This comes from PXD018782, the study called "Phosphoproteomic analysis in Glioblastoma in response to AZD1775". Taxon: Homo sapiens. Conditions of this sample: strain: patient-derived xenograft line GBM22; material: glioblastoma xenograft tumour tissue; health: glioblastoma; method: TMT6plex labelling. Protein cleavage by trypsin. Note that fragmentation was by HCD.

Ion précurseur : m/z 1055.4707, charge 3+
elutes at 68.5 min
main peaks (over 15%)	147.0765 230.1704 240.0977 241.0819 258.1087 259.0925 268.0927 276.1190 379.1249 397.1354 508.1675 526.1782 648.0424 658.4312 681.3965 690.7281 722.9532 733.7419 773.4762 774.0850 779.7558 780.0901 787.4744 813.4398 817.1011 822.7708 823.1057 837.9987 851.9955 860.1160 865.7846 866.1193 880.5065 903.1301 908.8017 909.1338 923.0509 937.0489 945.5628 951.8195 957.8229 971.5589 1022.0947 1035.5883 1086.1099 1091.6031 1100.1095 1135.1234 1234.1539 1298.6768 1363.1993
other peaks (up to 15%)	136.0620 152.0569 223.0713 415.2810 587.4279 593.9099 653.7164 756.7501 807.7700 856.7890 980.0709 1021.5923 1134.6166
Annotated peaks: 230.1704: tag ion
Peptide candidates:
1. [Acetyl]-SFC[Carbamidomethyl]SFFGGEVFQNHFEPGVY[Phospho]VC[Carbamidomethyl]AK[TMT6plex] (prob. 45%)
2. [TMT6plex]-DGGPRS[Phospho]SGGGYGGGPAGGHGGNRGSGGGGGGGGGGR as its M+1 isotope (prob. 10%)
3. [Acetyl]-SFC[Carbamidomethyl]S[Phospho]FFGGEVFQNHFEPGVYVC[Carbamidomethyl]AK[TMT6plex] (prob. 10%)
4. [Acetyl]-S[Phospho]FC[Carbamidomethyl]SFFGGEVFQNHFEPGVYVC[Carbamidomethyl]AK[TMT6plex] (prob. 5%)
5. other (prob. 30%)
Measured neutral mass: 3163.390 Da